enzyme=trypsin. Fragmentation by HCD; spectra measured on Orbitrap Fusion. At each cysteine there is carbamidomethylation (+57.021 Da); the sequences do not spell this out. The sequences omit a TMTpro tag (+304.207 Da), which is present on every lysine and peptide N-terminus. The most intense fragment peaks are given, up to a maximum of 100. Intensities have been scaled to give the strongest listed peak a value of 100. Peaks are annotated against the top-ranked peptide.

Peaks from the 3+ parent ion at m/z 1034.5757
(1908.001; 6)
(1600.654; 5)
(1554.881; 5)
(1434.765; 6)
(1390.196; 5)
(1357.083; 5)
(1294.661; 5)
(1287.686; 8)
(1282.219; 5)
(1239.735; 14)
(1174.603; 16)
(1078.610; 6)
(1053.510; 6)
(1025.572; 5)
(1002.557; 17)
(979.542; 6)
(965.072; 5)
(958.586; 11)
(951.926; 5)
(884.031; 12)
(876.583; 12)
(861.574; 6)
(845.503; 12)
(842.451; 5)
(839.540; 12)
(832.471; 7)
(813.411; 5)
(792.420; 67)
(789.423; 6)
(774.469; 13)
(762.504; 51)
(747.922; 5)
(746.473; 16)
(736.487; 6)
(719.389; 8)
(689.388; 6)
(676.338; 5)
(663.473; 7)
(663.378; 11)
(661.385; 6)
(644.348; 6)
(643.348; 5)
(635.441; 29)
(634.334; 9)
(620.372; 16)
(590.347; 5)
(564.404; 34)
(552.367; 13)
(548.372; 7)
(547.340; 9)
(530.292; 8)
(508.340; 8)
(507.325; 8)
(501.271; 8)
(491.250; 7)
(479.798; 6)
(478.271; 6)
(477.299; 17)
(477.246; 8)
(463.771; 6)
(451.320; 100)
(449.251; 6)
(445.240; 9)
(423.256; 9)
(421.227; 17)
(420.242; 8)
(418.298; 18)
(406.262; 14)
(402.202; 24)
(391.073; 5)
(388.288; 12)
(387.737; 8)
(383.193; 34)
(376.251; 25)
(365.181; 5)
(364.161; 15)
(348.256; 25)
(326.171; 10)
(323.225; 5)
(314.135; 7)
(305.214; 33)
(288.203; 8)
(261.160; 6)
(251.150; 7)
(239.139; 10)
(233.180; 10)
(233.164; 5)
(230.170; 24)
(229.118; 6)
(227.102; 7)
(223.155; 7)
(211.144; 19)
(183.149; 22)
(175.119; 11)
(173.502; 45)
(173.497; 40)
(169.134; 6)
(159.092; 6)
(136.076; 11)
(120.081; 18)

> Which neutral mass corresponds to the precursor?
Evaluating 3 × (m/z − 1.00728) gives 3100.705 Da.

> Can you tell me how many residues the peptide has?
Residue count: 22.

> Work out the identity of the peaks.
451.32,y1 +K
564.40,y2 +I
635.44,y3 +A
876.58,y5 +IQ
507.33,y6++ +H
1239.74,y8 +PE
620.37,y8++
1554.88,y11 +DSL
376.25,b1 +A
477.30,b2 +T
663.38,b3 +W
792.42,b4 +E
1002.56,b6 +PI
1174.60,b8 +GD
1287.69,b9 +L
1434.77,b10 +F
746.47,y4-NH3
348.26,a1
364.16,internal-PEH
383.19,internal-PIGD
477.25,internal-LPEH
643.35,internal-PIGDLF
676.34,internal-PEHIQA
120.08,imm F
159.09,imm W
305.21,cleaved tag

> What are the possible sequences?
ATWEPIGDLFIDSLPEHIQAIK 0.99